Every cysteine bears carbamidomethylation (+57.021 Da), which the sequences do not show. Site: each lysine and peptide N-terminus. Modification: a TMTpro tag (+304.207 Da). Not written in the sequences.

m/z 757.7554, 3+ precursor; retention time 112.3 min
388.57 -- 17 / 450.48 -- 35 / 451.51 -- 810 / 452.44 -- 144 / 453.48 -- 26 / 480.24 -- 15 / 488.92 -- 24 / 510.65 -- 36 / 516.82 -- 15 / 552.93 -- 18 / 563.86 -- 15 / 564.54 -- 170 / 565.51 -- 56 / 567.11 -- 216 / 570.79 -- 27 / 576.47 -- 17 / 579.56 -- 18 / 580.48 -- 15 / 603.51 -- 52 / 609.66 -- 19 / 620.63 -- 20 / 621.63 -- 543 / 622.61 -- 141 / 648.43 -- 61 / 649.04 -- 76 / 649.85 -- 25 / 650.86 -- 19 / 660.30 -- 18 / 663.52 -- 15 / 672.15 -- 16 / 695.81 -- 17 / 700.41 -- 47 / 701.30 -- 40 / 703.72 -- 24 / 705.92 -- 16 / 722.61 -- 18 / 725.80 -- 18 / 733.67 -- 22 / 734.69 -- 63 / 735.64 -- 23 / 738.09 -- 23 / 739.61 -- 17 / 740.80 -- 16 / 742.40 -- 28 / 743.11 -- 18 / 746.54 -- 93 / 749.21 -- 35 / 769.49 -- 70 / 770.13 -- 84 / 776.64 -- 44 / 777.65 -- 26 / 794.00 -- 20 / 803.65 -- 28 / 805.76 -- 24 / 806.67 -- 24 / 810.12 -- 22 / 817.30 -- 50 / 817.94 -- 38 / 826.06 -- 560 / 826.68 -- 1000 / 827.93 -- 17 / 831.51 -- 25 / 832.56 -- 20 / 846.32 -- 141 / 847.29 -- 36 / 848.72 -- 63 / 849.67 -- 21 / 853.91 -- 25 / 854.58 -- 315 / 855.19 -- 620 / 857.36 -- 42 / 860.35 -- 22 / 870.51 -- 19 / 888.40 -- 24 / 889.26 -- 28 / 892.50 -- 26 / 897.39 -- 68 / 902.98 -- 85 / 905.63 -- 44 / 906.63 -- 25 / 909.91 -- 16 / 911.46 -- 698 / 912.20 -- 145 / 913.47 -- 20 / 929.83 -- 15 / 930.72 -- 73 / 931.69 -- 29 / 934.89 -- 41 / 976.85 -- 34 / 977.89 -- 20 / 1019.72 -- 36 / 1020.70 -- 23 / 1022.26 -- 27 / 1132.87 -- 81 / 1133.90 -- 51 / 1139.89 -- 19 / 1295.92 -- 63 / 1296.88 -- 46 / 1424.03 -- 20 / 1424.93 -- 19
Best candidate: DQDIENLYQNLGIK - 99%
Mods: only the fixed ones
Calculated mass: 2270.2404 Da
Mass error: +1.8 ppm
Intensity explained: 52%
Backbone bonds with an ion: 10 of 13
Source protein: Zinc finger protein 101 (ZNF101, Q8IZC7)
Protein positions: 49-62
Organism: Homo sapiens
Fragment annotation: 451.51 [y1] | 452.44 [y1+i] | 564.54 [y2] | 565.51 [y2+i] | 567.11 [b7^2] | 621.63 [y3] | 622.61 [y3+i] | 734.69 [y4] | 735.64 [y4+i] | 776.64 [b4] | 777.65 [b4+i] | 826.06 [b11^2] | 848.72 [y5] | 849.67 [y5+i] | 854.58 [b12^2] | 905.63 [b5] | 906.63 [b5+i] | 911.46 [b13^2] | 976.85 [y6] | 977.89 [y6+i] | 1019.72 [b6] | 1020.70 [b6+i] | 1132.87 [b7] | 1133.90 [b7+i] | 1295.92 [b8] | 1296.88 [b8+i]

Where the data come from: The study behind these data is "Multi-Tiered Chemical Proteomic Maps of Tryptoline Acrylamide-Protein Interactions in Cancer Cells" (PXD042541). Species of origin: Homo sapiens. The study maps protein targets of stereochemically defined, alkyne-tagged tryptoline acrylamide electrophiles (stereoprobes) in human cancer cells. It combines protein-directed and cysteine-directed activity-based protein profiling of compound-treated cells. Each run appears to combine several compound treatments in one multiplexed sample. Sample conditions: strain: Ramos; material: cells. The digestion used trypsin. Fragmentation was carried out by CID. Low-resolution MS/MS; allow 0.5 m/z on fragment masses.